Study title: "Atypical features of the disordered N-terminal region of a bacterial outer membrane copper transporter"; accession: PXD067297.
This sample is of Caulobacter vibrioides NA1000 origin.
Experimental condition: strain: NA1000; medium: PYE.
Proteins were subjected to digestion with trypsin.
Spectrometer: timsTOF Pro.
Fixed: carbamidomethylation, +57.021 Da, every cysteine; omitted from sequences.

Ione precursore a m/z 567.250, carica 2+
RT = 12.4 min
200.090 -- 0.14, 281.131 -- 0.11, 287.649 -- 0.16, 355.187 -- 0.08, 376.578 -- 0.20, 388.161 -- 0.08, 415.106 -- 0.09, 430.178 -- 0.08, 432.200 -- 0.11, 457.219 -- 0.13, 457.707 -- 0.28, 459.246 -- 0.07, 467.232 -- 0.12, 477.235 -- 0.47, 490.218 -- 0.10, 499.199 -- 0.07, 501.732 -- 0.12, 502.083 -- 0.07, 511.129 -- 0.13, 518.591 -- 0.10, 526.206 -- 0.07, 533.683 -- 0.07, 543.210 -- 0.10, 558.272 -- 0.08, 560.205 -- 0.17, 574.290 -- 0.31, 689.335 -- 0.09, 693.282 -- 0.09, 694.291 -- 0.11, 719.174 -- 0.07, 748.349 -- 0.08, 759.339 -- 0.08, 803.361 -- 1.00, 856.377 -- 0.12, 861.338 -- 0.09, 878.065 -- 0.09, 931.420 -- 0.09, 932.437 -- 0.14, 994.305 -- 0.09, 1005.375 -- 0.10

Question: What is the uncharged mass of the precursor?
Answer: 1132.485 Da. Working: subtract the proton mass 1.00728 from the m/z, then multiply by 2.

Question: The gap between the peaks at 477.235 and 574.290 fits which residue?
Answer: Spacing 97.055 -> proline (P), residue mass 97.053.

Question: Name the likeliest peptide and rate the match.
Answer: MAQGGDPSGTGR
Conf.: 99%

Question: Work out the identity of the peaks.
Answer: 287.649 -> y6²⁺; 388.161 -> b4; 457.707 -> y10-NH3²⁺; 477.235 -> y5; 501.732 -> y11²⁺; 560.205 -> b6; 574.290 -> y6; 803.361 -> y9; 931.420 -> y10

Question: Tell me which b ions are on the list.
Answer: b4 and b6.

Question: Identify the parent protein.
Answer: Peptidyl-prolyl cis-trans isomerase (CCNA_01655, A0A0H3C7Y1), residues 56 to 67.

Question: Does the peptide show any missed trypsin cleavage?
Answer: Zero missed sites.